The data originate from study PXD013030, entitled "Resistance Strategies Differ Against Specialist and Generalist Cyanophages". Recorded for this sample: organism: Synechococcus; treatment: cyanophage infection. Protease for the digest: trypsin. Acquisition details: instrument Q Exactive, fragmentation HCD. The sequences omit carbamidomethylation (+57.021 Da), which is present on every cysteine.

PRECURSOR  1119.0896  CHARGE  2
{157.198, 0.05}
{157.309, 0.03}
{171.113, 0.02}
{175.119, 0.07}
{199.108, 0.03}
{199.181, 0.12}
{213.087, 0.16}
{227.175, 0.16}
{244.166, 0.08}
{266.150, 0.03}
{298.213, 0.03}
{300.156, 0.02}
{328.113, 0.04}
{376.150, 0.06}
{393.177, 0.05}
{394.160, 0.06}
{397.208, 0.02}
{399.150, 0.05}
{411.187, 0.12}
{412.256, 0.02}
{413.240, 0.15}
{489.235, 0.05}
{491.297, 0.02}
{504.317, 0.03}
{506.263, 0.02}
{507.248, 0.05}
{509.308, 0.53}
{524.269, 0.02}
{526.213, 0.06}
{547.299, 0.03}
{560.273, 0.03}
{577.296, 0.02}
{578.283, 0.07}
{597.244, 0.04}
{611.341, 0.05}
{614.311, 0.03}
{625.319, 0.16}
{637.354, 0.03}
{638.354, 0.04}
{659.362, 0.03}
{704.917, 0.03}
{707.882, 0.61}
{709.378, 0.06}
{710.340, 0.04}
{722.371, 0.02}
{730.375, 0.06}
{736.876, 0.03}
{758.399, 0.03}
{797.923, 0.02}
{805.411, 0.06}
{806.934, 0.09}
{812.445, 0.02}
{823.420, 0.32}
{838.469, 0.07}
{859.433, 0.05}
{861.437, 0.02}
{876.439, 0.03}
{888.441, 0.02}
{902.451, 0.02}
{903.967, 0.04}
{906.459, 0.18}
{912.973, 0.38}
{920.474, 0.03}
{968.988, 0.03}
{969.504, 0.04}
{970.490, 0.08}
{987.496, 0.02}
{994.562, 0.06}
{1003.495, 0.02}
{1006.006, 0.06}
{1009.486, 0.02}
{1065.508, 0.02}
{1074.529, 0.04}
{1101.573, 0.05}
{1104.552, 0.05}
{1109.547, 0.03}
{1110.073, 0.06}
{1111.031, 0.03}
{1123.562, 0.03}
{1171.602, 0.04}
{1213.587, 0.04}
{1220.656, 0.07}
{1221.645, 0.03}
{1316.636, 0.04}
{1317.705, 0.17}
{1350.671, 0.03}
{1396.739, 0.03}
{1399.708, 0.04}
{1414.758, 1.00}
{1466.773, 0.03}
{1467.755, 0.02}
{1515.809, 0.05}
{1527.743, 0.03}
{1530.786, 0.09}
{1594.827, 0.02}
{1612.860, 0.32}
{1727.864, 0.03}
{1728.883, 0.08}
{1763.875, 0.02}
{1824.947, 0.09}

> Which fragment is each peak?
244.166	y(2) +PK
412.256	y(4) +PA
509.308	y(5) +P
638.354	y(6) +E
838.469	y(8) +SL
994.562	y(10) +GV
1220.656	y(12) +PE
1317.705	y(13) +P
659.362	y(13)^2
1414.758	y(14) +P
707.882	y(14)^2
1515.809	y(15) +T
1612.860	y(16) +P
806.934	y(16)^2
1824.947	y(18) +PD
912.973	y(18)^2
970.490	y(19)^2 +D
1006.006	y(20)^2 +A
227.175	b(2) +LI
298.213	b(3) +A
413.240	b(4) +D
625.319	b(6) +PD
722.371	b(7) +P
823.420	b(8) +T
920.474	b(9) +P
1399.708	b(14)
1728.883	b(17) +SLE
1396.739	y(14)-H2O
797.923	y(16)-H2O^2
903.967	y(18)-H2O^2
805.411	b(8)-H2O
199.181	a(2)
171.113	internal PT-CO
199.108	internal PT
213.087	internal DP
266.150	internal PPA
300.156	internal IAD
328.113	internal DPD
397.208	internal IADP
399.150	internal ADPD
411.187	internal PDPT
577.296	internal PPPEGV

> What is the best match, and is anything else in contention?
LIADPDPTPPPEGVSLEPPAPK
Estimated probability: 99%

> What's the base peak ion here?
Ion y(14) is the peak at m/z 1414.758: the last 14 residues (PPPEGVSLEPPAPK), charge 1+.

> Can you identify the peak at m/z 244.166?
For m/z 244.166, the assignment is y(2): the last 2 residues (PK), charge 1+.